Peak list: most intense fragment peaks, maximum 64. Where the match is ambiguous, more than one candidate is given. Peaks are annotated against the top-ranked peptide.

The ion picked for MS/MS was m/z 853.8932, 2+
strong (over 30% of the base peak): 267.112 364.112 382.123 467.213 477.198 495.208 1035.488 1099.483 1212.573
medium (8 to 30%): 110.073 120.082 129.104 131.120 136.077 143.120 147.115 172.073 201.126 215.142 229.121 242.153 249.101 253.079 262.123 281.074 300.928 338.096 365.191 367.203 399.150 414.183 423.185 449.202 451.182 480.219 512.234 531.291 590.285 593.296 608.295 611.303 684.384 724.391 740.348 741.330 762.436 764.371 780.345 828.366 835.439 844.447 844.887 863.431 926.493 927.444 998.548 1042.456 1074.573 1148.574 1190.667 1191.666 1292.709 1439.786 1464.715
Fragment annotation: {"147.115": "y(1) +K", "365.191": "y(3) +M(+15.99)A", "480.219": "y(4) +D", "741.330": "y(6) +NF", "828.366": "y(7) +S", "927.444": "y(8) +V", "1042.456": "y(9) +D", "1099.483": "y(10) +G", "1212.573": "y(11) +L", "281.074": "b(2) +C(+39.99)H", "382.123": "b(3) +T", "495.208": "b(4) +I", "608.295": "b(5) +L", "780.345": "b(7) +GD", "129.104": "y(1)-H2O", "201.126": "y(2)-NH3", "764.371": "y(7)-CH4SO", "1035.488": "y(10)-CH4SO", "1148.574": "y(11)-CH4SO", "364.112": "b(3)-H2O", "477.198": "b(4)-H2O", "590.285": "b(5)-H2O", "253.079": "a(2)", "467.213": "a(4)", "844.887": "precursor-H2O++", "215.142": "internal-TI", "262.123": "internal-NF", "110.073": "immonium H", "120.082": "immonium F"}
Best candidate: C(+39.99)HTILGDVSNFDM(+15.99)AK, probability 75%
Observed mass: 1705.772 Da

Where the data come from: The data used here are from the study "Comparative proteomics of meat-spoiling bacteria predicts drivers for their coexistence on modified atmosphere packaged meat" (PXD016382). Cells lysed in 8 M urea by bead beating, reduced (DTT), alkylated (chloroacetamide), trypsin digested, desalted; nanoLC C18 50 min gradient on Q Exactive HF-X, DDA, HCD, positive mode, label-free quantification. Recorded for this sample: material: bacterial cells; medium: meat simulation medium; time: exponential growth phase. The digestion used trypsin. The spectra come from Q Exactive HF-X, and fragmentation was by HCD.